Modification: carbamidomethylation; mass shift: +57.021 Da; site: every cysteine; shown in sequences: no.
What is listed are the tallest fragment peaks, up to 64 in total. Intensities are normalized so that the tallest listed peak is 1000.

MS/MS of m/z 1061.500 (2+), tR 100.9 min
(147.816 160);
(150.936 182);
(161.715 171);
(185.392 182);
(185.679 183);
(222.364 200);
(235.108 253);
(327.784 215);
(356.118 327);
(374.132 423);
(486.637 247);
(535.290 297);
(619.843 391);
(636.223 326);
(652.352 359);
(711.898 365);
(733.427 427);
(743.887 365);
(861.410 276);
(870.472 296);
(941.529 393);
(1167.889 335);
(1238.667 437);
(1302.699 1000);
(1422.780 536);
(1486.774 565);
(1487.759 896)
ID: DFGGSGDPSPYTAHGVLM(+15.99)GIK (0.90)
Monoisotopic mass: 2120.9837 Da
Intensity explained: 42%
Backbone bonds with an ion: 5 of 20
Residues whose order the peaks leave open: D1-D7, P8-S9, P10-T12, G15-K21
Fragment matches:
  1302.70 y12
  1486.77 y14
  1422.78 y14-64
  733.43 y7
  941.53 y9
  743.89 y14(2+)
  636.22 b7
  870.47 y8
  235.11 a2

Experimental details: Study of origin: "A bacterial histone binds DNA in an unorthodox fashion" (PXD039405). Digestion of the proteins employed trypsin. The peptide ions were fragmented by HCD.